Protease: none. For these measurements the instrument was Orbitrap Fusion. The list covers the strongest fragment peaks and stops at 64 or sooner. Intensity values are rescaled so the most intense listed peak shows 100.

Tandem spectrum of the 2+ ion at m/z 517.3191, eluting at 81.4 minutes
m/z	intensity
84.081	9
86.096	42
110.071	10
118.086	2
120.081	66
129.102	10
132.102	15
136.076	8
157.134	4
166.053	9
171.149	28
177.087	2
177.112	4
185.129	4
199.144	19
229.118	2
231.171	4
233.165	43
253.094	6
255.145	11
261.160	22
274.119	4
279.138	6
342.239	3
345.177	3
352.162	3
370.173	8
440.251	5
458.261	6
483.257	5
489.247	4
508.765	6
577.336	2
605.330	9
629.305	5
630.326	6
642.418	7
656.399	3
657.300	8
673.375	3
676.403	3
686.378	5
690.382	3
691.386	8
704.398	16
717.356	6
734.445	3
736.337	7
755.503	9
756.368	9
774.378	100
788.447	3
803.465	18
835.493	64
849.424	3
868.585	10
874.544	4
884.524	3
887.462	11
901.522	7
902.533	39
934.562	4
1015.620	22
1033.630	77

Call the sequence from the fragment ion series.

With m/z 517.3191 and charge 2+, the precursor has a neutral mass of 1032.624 Da.

y ladder from the C-terminus, baseline water + proton = 19.018:
y1 132.102: +113.084 = L/I
y2 231.171: +99.069 = V
y? 734.445: +503.274 = a gap of unknown composition
y? 835.493: +101.048 = T
y? 934.562: +99.069 = V
From the final y ion to the full peptide (MH+): 99.07 = V

Reading from the N-terminal end, the b series starts at a proton (1.007):
b2 199.144: +198.137 = a mass that would fit V + V
b? 656.399: +457.255 = a gap of unknown composition
b? 803.465: +147.066 = F
b? 902.533: +99.068 = V
Delta (MH+ - H2O - last b): 113.09 = L/I

The complement of y 734.445 lies 356.21 from b 656.399: a gap of unknown composition

Together the steps give VVT[356.21 Da]FVL, with each open stretch written as its mass. Each L may be isoleucine.

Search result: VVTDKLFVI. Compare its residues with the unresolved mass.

356.21 Da is DKL, whose residues add up to 356.206.
Whole peptide: calculated 1032.622 Da, measured 1032.624.

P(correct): 0.99
Fragment ions: 1033.63: parent; 120.08: imm. F; 835.49: y7; 86.10: imm. L/I; 902.53: b8; 171.15: a2; 199.14: b2; 803.47: b7; 132.10: y1; 84.08: imm. K-NH3; 458.26: int(TDKL); 231.17: y2; 934.56: y8; 874.54: a8; 734.45: y6; 345.18: int(TDK); 884.52: b8-H2O; 656.40: b6